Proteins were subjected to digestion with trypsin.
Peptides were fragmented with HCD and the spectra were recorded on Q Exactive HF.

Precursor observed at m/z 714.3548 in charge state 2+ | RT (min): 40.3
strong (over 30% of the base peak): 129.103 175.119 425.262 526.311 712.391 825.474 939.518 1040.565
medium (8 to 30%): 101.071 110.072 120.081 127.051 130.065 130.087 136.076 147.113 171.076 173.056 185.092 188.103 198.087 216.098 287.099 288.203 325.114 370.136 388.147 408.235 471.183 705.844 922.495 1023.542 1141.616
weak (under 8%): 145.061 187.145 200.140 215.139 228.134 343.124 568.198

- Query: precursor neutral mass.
  Neutral mass = 2 × (m/z − 1.00728) = 1426.695 Da.

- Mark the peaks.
  175.119 -> y1+ +R, 288.203 -> y2+ +L, 425.262 -> y3+ +H, 526.311 -> y4+ +T, 712.391 -> y5+ +W, 825.474 -> y6+ +L, 939.518 -> y7+ +N, 1040.565 -> y8+ +T, 1141.616 -> y9+ +T, 173.056 -> b2+ +GN(+0.98), 287.099 -> b3+ +N, 388.147 -> b4+ +T, 408.235 -> y3-NH3+, 922.495 -> y7-NH3+, 1023.542 -> y8-NH3+, 370.136 -> b4-H2O+, 471.183 -> b5-H2O+, 145.061 -> a2+, 705.844 -> precursor-NH3++, 188.103 -> NT-CO internal, 198.087 -> NT-H2O internal, 200.140 -> NL-CO internal, 216.098 -> NT internal, 228.134 -> NL internal, 110.072 -> immonium H

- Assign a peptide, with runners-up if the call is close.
  GN(+0.98)NTTNLWTHLR
Assignment confidence: good, 95%
Alternatives: none close

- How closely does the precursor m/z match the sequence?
  Compared with the calculated m/z (714.3549), the error amounts to -0.2 ppm.

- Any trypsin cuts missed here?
  No, none.